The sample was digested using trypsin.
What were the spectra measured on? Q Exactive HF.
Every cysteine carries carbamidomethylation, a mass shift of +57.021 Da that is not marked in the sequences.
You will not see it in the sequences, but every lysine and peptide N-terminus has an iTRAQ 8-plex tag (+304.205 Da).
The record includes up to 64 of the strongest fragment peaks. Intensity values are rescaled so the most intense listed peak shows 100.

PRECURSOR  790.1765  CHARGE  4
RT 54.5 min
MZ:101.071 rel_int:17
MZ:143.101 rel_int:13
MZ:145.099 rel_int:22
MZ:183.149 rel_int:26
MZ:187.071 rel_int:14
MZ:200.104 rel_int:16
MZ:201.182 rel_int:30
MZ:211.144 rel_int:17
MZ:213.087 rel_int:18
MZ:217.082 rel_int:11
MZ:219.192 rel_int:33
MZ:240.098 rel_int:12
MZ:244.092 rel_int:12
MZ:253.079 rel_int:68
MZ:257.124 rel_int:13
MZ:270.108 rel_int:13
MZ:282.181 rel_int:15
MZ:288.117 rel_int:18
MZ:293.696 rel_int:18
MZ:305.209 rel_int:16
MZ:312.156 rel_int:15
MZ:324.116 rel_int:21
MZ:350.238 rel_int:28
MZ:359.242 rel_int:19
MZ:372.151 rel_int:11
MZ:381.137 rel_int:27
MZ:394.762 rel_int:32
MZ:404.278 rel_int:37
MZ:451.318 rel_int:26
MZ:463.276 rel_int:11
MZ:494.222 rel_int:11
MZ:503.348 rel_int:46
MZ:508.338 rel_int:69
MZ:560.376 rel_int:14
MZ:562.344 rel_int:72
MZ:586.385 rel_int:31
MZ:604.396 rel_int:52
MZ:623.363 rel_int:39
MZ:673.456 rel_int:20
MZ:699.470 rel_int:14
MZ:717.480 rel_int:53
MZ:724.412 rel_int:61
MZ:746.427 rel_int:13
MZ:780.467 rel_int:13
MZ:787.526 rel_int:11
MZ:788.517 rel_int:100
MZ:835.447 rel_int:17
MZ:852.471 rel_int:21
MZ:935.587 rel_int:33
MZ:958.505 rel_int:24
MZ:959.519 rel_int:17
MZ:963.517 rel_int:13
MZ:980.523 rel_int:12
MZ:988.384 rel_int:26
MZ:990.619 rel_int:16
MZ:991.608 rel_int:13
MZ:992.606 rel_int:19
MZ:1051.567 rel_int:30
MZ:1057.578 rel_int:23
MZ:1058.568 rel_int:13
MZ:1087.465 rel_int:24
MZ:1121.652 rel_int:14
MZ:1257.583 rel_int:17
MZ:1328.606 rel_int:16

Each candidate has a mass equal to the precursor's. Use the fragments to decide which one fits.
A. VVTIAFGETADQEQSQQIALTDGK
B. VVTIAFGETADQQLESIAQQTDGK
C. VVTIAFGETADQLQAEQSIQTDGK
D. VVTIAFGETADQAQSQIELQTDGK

Answer B: VVTIAFGETADQQLESIAQQTDGK.

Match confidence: 99%
Peaks accounted for:
mz,ion
451.318,y1
508.338,y2
623.363,y3
724.412,y4
852.471,y5
980.523,y6
1051.567,y7
404.278,b1
503.348,b2
604.396,b3
717.480,b4
788.517,b5
935.587,b6
992.606,b7
1121.652,b8
835.447,y5-NH3
586.385,b3-H2O
699.470,b4-H2O
187.071,int. GE
200.104,int. AQ
217.082,int. ES
244.092,int. DQ
257.124,int. QQ
270.108,int. GET-H2O
288.117,int. GET
372.151,int. DQQ
101.071,immonium Q